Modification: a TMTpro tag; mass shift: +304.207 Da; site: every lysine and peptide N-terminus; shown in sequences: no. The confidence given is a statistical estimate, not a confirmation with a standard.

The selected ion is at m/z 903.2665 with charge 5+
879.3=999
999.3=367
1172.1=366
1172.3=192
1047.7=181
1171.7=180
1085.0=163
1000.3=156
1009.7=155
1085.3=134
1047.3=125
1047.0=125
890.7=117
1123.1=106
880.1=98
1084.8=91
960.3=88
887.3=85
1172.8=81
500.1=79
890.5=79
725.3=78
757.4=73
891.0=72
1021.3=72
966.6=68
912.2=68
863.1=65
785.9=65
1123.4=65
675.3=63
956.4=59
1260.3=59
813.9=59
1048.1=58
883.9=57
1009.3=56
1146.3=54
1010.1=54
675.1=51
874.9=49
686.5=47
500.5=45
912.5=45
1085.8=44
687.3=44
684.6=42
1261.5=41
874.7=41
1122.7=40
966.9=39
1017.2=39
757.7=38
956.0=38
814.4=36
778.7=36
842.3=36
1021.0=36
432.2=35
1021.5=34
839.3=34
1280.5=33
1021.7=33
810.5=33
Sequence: ADAQQNKFNKDQQSAFYEILNM(ox)PNLNEEQR
Confidence: confident, 99%
Modified residues: oxidation on M22
Molecular formula: C177[13C]21H310N48[15N]6O63S
Calculated monoisotopic mass: 4511.2961 Da
Bond coverage: 7 of 29
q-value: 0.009
Source protein: Immunoglobulin G-binding protein A (spa, P38507)
Position in protein: 93-122
Organism: Staphylococcus aureus
Observed mass: 4511.296 Da
Order not shown by the fragments: A1-E18, P23-L25, N26-E27, E28-R30
Peaks accounted for: y3 = 432.2, y5 = 675.3, y16^2 or y8 = 999.3, b18^3 = 1009.7, b19^3 = 1047.3, b20^3 = 1085.0, b21^3 = 1123.1, b22^3 = 1172.1

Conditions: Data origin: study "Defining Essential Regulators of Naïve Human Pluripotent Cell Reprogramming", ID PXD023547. Species sampled: Homo sapiens. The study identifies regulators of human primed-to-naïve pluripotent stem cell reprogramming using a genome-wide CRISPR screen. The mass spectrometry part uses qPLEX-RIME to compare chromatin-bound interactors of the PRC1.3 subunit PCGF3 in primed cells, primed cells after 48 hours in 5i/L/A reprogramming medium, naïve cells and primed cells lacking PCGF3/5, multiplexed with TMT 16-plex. Conditions of this sample: material: pluripotent stem cell chromatin; extract: anti-PCGF3+5 chromatin immunoprecipitation (RIME). The peptides result from digestion with trypsin. MS instrument: Orbitrap Fusion Lumos | fragmentation: CID. Fragment m/z values are accurate only to about 0.5.